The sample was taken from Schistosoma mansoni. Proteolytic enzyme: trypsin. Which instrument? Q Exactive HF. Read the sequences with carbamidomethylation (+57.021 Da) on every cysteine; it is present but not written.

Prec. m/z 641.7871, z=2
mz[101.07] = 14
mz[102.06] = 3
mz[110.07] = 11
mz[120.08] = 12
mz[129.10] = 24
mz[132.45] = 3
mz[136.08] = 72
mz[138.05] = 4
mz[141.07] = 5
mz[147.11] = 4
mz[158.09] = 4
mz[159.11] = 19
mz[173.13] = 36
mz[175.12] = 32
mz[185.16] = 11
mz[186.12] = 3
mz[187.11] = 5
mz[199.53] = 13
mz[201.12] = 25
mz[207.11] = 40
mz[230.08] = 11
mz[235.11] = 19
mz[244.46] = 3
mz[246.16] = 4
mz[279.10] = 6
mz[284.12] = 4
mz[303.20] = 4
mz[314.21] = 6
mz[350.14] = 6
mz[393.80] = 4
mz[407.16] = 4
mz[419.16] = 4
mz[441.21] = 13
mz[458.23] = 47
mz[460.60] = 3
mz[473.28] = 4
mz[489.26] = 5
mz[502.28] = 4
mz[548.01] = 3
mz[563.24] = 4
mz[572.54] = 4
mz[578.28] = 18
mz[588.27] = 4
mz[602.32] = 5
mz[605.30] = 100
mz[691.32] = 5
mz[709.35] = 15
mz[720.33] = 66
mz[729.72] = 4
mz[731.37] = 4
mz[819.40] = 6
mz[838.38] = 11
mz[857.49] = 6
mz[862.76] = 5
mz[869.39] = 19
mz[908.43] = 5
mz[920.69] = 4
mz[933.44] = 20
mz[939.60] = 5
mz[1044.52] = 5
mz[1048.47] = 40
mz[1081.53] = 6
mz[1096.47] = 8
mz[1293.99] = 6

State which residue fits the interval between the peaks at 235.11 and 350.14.
Spacing 115.03 -> aspartate (D), residue mass 115.03.

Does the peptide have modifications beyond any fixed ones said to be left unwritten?
No.

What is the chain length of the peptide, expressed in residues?
Peptide length = 11 residues.

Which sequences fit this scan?
AYDNVDFPADR (0.99)

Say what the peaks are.
605.30,y(5)
136.08,imm Y
720.33,y(6)
458.23,y(4)
207.11,a(2)
1048.47,y(9)
175.12,y(1)
933.44,y(8)
235.11,b(2)
441.21,y(4)-NH3
120.08,imm F
230.08,int(DN)
350.14,b(3)
819.40,y(7)
279.10,int(YD)
158.09,y(1)-NH3
284.12,int(PAD)
588.27,y(5)-NH3
563.24,b(5)
Probable second peptide in the scan: TVLVCGYGEVGK, charge 2, m/z 641.33; its peaks: y(1) 147.11, b(2) 201.12, y(3) 303.20, b(3) 314.21, y(5) 489.26, y(7) 709.35, y(10) 1081.53